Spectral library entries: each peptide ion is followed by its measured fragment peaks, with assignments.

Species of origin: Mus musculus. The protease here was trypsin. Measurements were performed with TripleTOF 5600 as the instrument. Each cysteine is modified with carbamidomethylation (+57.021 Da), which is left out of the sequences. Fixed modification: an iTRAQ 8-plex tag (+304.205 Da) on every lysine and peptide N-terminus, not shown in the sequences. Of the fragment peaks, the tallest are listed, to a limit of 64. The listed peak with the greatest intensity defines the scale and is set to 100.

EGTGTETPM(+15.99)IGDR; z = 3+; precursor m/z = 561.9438
139.087 3
141.067 3
141.092 4
143.103 4
146.080 3
147.111 3
153.107 5
157.094 3
158.081 19
159.077 4
159.105 6
160.089 100
160.112 4
162.096 24
163.103 9
166.100 3
175.120 15 y1+
189.114 3
201.183 6
203.183 4
213.089 4
219.194 4
245.096 3
264.133 4
289.195 4
305.217 3
315.199 4
321.211 3
330.145 4 y3-NH3+
347.180 5
416.246 3
427.249 4
434.254 15 b1+
460.255 9 y4+
466.247 3
491.267 5
491.294 4
543.283 10
574.327 7
592.318 8 b3+
607.285 5 y5+
613.326 6
621.342 4
628.333 3
640.340 21 y6-CH4SO+
640.367 6
649.333 5 b4+
649.380 4
697.358 5
704.331 8
704.346 5 y6+
704.349 10
704.379 3
732.373 9 b5-H2O+
741.401 3
750.395 8 b5+
805.391 4 y7+
834.407 3
852.440 4
870.437 4 y8-CH4SO+
879.427 6 b6+
879.459 3
963.524 3
980.486 3 b7+
ID confidence: 0.99

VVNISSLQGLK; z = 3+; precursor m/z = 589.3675
129.103 3
136.077 3
141.098 11
143.104 14
143.118 3
145.100 9
145.112 5
147.107 8
159.105 3
160.087 5
171.058 3
173.130 8 IS-CO internal
186.087 3 QG internal
200.141 4
201.122 4 IS internal
201.182 32
203.183 7
205.191 3
214.119 6 VN internal
219.193 21
221.195 6
228.138 3
242.148 4 LQ internal
270.142 3
297.157 3
304.229 5
305.210 15 whole tag
365.742 4
375.245 3 y4++
376.244 8
376.285 11 a1+
403.280 7
404.280 68 b1+
418.289 4
419.253 3
451.316 48 y1+
489.334 5
503.346 29 b2+
564.400 11 y2+
587.343 4
616.388 6
617.390 100 b3+
620.420 3
621.421 39 y3+
702.480 6 a4+
730.471 16 b4+
730.492 5
732.455 12 y4-NH3+
748.371 3
749.462 4
749.485 8 y4+
799.479 5
799.493 3
799.496 5 b5-H2O+
799.516 5
817.507 9 b5+
862.557 3 y5+
868.516 9
886.528 33 b6-H2O+
904.540 11 b6+
905.450 4
949.595 3 y6+
1036.628 4 y7+
1202.706 3 b9+
ID confidence: 0.99